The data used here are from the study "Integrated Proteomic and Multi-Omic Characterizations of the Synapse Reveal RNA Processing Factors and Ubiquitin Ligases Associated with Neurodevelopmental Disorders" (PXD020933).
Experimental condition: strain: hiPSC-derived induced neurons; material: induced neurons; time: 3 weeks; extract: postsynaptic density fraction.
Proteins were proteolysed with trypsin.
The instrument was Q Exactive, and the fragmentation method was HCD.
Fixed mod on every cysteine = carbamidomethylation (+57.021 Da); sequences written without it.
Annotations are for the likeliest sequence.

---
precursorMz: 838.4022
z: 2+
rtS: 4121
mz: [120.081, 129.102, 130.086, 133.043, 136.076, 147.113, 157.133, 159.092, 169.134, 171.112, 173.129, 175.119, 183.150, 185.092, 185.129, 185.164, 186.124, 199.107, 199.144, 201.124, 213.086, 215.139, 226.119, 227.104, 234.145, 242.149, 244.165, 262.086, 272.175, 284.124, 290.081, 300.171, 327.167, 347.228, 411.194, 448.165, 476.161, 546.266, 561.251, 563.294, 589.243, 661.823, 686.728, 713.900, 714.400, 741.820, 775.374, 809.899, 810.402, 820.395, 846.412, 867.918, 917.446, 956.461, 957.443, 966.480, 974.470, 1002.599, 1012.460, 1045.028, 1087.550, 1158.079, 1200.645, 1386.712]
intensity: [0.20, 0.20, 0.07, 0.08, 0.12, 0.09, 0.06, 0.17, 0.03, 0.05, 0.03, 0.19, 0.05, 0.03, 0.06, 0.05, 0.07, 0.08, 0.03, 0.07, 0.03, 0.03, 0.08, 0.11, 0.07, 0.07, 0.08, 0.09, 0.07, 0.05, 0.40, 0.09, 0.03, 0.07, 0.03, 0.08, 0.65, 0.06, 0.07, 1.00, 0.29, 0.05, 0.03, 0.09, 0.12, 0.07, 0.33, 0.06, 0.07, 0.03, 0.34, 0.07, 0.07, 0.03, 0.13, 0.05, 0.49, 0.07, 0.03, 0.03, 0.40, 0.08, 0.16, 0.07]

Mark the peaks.
175.12 -> y1 +R; 563.29 -> y4 +PYQ; 775.37 -> y6 +PD; 846.41 -> y7 +A; 974.47 -> y8 +Q; 1087.55 -> y9 +I; 1200.65 -> y10 +L; 1386.71 -> y11 +W; 290.08 -> b2 +CE; 476.16 -> b3 +W; 589.24 -> b4 +L; 546.27 -> y4-NH3; 956.46 -> y8-H2O; 957.44 -> y8-NH3; 133.04 -> a1; 262.09 -> a2; 448.17 -> a3; 561.25 -> a4; 185.09 -> internal PD-CO; 213.09 -> internal PD; 242.15 -> internal IQ; 272.18 -> internal WL-CO; 284.12 -> internal APD; 300.17 -> internal WL; 136.08 -> immonium Y; 159.09 -> immonium W

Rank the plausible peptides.
CEWLIQAPDPYQR, almost certain